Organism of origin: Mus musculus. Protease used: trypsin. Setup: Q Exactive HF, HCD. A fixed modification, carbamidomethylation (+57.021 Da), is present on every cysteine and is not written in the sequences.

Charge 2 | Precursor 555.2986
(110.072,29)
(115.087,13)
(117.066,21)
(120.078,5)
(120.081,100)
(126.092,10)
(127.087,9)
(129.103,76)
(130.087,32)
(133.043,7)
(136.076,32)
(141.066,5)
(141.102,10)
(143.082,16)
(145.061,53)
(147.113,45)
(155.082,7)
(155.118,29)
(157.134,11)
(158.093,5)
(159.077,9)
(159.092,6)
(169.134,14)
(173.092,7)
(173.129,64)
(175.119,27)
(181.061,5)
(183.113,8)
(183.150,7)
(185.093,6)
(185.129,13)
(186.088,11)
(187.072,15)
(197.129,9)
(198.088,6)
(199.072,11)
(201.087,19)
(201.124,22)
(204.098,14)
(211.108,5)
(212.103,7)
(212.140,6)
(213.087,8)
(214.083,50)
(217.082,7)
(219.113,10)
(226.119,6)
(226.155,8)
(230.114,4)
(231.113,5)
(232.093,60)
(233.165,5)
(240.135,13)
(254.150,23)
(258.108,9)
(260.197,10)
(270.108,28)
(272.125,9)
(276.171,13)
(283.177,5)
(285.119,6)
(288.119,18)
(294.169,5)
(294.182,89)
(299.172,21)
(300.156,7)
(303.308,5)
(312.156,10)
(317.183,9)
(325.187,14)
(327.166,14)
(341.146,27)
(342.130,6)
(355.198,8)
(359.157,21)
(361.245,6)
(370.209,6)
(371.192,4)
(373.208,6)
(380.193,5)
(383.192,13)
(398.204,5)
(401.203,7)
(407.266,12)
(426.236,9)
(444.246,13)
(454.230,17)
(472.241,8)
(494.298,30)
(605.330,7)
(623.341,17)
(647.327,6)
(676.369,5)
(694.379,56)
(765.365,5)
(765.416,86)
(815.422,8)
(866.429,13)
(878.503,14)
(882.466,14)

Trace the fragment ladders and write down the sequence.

In neutral form, the 2+ precursor at m/z 555.2986 has a mass of 1108.583 Da.

y ions: C-terminus first, starting mass water plus a proton (19.018):
y1 147.113: +128.095 = K
y2 294.182: +147.069 = F
y3 407.266: +113.084 = L/I
y4 494.298: +87.032 = S
y5 623.341: +129.043 = E
y6 694.379: +71.038 = A
y7 765.416: +71.037 = A
y8 878.503: +113.087 = L/I
MH+ - last y ion: 231.09 = possibly A + C(+57.02)

With a proton (1.007) as the starting point, the b ladder from the N-terminus reads:
b2 145.061: +144.054 = possibly G + S
b3 232.093: +87.032 = S

Result: {144.054}SLAAESLFK, incomplete where a mass is shown. L stands for leucine or isoleucine, which have the same mass.

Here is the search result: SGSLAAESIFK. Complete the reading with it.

SG weighs 144.053, for the gap of 144.054.
Calculated mass 1108.576 Da; observed 1108.583 Da.

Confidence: 99%
Annotated peaks:
int. AA-28	115.087
a2	117.066
Imm-F	120.081
y1-18	129.103
y1-17	130.087
int. AA	143.082
b2	145.061
y1	147.113
int. LA-28	157.134
int. AE-28	173.092
int. SL-28	173.129
int. SL-18	183.113
int. LA	185.129
int. ES-18	199.072
int. AE	201.087
int. SL	201.124
a3	204.098
b3-18	214.083
int. ES	217.082
b3	232.093
int. AES-18	270.108
int. AAE	272.125
y2-18	276.171
int. AES	288.119
y2	294.182
b4-18	327.166
int. AAES	359.157
b5-18	398.204
int. AESI	401.203
y3	407.266
y4	494.298
y5-18	605.330
y5	623.341
y6-18	676.369
y6	694.379
y7	765.416
y8	878.503